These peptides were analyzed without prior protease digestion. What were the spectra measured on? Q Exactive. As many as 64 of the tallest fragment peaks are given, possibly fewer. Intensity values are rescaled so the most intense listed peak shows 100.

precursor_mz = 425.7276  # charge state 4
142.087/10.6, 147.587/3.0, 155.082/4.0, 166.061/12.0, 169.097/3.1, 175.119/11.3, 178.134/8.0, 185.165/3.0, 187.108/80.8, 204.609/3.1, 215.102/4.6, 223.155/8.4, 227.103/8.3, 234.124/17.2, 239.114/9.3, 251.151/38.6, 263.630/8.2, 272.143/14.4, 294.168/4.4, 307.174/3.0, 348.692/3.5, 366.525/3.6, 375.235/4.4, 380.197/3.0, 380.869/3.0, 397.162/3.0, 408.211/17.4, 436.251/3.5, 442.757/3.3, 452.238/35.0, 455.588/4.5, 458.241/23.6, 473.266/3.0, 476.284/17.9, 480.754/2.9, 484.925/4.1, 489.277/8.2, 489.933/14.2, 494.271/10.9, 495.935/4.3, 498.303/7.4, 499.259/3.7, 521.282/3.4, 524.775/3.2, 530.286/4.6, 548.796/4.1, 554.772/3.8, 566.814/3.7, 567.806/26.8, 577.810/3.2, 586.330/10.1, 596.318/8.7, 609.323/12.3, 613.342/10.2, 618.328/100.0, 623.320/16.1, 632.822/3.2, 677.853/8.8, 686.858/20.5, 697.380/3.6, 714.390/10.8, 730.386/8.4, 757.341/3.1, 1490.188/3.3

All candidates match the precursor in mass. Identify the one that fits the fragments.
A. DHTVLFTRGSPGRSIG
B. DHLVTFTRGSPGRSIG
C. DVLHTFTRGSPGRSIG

C
The b and y ions that match come to 5 for A, 6 for B and 10 for C.

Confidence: 99%
Fragment matches: 618.328 = y12^2; 187.108 = a2; 251.151 = LH internal; 567.806 = y11^2; 458.241 = y13^3; 686.858 = y13^2; 609.323 = y12-H2O^2; 494.271 = y10^2; 586.330 = y6; 239.114 = HT internal; 677.853 = y13-H2O^2; 730.386 = y8; 223.155 = LH-CO internal; 489.277 = y5; 215.102 = b2; 495.935 = y14^3; 155.082 = PG internal